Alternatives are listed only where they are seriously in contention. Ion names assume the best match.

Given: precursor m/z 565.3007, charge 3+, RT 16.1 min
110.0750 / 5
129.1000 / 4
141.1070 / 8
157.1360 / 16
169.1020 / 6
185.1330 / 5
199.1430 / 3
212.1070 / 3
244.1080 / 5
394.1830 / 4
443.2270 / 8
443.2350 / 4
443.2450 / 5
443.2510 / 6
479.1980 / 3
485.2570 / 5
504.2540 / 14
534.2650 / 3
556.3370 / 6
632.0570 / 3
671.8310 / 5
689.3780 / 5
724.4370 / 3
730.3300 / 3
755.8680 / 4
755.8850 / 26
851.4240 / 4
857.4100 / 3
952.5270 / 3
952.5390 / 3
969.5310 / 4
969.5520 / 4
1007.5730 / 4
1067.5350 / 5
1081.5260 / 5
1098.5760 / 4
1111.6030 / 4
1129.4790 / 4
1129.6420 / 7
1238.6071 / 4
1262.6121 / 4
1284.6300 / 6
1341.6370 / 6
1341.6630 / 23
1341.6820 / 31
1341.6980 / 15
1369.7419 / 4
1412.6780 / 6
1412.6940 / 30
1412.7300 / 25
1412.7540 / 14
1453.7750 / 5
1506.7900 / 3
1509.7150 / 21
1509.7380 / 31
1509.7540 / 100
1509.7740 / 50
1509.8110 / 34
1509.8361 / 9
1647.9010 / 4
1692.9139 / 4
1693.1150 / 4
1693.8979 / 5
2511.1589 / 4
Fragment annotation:
a2	157.1360
b2	185.1330
y4	443.2350
y8^2	485.2570
y5	556.3370
y8-NH3	952.5270
y8	969.5310
y9-NH3	1081.5260
y9	1098.5760
y10	1284.6300
y11	1341.6630
y12	1412.6940
y13	1509.7540
Possible peptides:
1) ALPAGWEQRELPNGR | secure
Mods: none | Chemical formula: C74H116N24O22 | Error: +6.3 ppm | Cleavages seen: 8 of 14 | Protein: NEDD4-like E3 ubiquitin-protein ligase WWP2 (WWP2, O00308) | Protein's organism: Homo sapiens | Measured neutral mass: 1692.880 Da | Residues whose order the peaks leave open: A1-L2, Q8-E10, P12-R15

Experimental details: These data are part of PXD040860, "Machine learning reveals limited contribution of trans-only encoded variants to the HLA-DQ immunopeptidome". Organism of origin: Homo sapiens. The sample: run type: fraction series; strain: IHW09100; material: HLA-homozygous B lymphoblastoid cells; medium: RPMI with 15% fetal bovine serum and sodium pyruvate; extract: HLA-DQ-bound peptides (SPVL3 antibody affinity eluate); fraction: RP-HPLC fraction 20. The samples were not digested with a protease. Acquisition instrument: TripleTOF 5600.